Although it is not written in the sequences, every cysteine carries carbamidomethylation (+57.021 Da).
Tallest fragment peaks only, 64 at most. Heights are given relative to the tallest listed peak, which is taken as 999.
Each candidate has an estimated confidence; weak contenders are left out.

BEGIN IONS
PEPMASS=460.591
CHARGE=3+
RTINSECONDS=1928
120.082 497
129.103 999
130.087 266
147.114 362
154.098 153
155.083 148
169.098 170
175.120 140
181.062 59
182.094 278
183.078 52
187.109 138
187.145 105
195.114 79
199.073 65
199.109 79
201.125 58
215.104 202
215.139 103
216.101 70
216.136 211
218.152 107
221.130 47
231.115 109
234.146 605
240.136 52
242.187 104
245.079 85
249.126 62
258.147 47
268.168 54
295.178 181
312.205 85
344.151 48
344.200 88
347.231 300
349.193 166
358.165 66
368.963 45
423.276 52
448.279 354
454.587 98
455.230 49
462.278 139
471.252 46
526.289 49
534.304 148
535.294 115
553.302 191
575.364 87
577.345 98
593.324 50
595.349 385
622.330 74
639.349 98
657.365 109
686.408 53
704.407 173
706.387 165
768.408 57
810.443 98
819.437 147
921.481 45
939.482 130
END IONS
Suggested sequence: QALKESQFTLSK
Chance of being right: 99%
PTMs: none
Formula: C61H102N16O20
Bonds covered: 8 of 11
Source protein: General transcription factor IIH subunit 3 (GTF2H3, Q13889)
Protein positions: 25-36
Protein's organism: Homo sapiens
Precursor neutral mass: 1378.751 Da
Peak identities:
y(1) 147.114
y(2) 234.146
y(3) 347.231
y(4) 448.279
y(5) 595.349
y(7) 810.443
y(8) 939.482
b(6) 657.365
y(1)-18 129.103
y(1)-17 130.087
y(2)-18 216.136
y(6)-17 706.387
y(8)-18 921.481
b(2)-18 182.094
b(2)-17 183.078
b(3)-18 295.178
b(4)-18 423.276
b(5)-17 553.302
b(6)-18 639.349
precursor-18^3 454.587
internal TL-28 187.145
internal LS 201.125
internal TL 215.139
internal SQ 216.101
internal FT-28 221.130
internal FT-18 231.115
internal KE-18 240.136
internal LK 242.187
internal FT 249.126
internal KE 258.147
immonium F 120.082

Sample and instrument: The sample was prepared from Homo sapiens. The proteins were cleaved with trypsin. Ions fragmented via HCD.